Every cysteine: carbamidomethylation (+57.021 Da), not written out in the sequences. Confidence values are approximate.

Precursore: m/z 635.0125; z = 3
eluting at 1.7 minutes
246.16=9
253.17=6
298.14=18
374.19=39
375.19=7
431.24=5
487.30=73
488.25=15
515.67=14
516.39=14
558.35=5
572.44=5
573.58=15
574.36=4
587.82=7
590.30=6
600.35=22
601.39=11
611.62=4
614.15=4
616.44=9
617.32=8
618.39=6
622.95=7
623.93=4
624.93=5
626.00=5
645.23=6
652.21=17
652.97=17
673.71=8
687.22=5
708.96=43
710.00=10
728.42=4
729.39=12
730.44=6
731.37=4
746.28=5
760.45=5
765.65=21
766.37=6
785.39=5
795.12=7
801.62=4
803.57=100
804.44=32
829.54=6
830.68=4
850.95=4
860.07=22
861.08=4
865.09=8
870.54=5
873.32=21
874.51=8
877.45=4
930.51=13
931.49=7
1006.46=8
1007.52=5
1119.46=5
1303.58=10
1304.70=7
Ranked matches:
- ALLPYSDIGPFELLQAR - 0.99
PTMs: none | Chemical formula: C89H139N21O25 | Error: -4.9 ppm | Share of listed intensity explained: 70% | Stretches of unproven order: A1-L2, P4-Y5, P10-F11
Annotated peaks: 246.16 is y2, 374.19 is y3, 487.30 is y4, 600.35 is y5, 729.39 is y6, 515.67 is y9++, 572.44 is y10++, 673.71 is y12++, 803.57 is y14++, 860.07 is y15++, 298.14 is b3, 558.35 is b5, 645.23 is b6, 760.45 is b7, 873.32 is b8, 930.51 is b9, 587.82 is b11++, 1303.58 is b12, 652.21 is b12++, 708.96 is b13++, 765.65 is b14++, 829.54 is b15++, 865.09 is b16++, 850.95 is y15-H2O++, 375.19 is y3 M+1, 488.25 is y4 M+1, 601.39 is y5 M+1, 730.44 is y6 M+1, 874.51 is b8 M+1, 931.49 is b9 M+1, 1304.70 is b12 M+1

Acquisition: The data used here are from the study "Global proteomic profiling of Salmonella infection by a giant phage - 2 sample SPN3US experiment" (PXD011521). Digestion of the proteins employed trypsin. Instrument = LTQ Orbitrap Velos. Low-resolution MS/MS; allow 0.5 m/z on fragment masses.